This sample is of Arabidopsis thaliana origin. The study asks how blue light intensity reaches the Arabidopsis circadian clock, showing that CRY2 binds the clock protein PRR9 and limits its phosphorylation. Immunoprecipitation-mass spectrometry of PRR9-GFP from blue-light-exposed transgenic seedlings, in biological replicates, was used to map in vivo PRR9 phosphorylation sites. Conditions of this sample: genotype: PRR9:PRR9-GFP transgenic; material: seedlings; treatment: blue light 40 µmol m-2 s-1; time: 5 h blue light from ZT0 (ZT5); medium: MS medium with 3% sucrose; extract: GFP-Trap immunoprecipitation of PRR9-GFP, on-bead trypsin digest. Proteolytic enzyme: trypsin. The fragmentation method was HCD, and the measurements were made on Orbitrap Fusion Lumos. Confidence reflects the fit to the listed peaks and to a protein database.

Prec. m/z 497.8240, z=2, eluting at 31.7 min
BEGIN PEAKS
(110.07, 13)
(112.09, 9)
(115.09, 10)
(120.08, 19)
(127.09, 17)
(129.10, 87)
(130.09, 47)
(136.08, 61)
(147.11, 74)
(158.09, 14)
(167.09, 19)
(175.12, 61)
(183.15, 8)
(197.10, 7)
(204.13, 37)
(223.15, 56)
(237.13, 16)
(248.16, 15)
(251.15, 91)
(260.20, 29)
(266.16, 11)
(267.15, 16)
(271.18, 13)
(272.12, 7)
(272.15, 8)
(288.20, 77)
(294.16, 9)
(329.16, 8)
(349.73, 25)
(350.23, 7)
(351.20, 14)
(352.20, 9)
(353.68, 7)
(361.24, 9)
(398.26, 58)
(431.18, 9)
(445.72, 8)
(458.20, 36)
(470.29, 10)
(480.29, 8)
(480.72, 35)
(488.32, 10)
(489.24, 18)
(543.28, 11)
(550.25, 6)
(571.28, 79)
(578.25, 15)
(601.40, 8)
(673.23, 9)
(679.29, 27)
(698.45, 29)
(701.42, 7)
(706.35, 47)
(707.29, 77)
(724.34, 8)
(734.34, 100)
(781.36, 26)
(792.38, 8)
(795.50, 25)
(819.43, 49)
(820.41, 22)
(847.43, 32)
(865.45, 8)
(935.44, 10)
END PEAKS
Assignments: 175.12 (y1+ +R), 488.32 (y4+ +IVT), 601.40 (y5+ +I), 698.45 (y6+ +P), 349.73 (y6++), 795.50 (y7+ +P), 398.26 (y7++), 158.09 (y1-NH3+), 112.09 (imm. R-NH3)
Interpretation: AKPPIIVTR
Chance of being right: 90%
Precursor mass error: -0.1 ppm; Cleavages seen: 5 of 8; Source protein: AT-hook motif nuclear-localized protein 27 (AHL27, Q9S7C9); Protein positions: 99-107; Taxon: Arabidopsis thaliana; Neutral mass: 993.633 Da; Order not shown by the fragments: A1-K2, I6-T8
Further peaks fit a co-eluting peptide: GRDEIYLK (2+, m/z 497.27): 147.11 (y1+), 260.20 (y2+), 329.16 (b3+), 458.20 (b4+), 571.28 (b5+), 734.34 (b6+), 847.43 (b7+)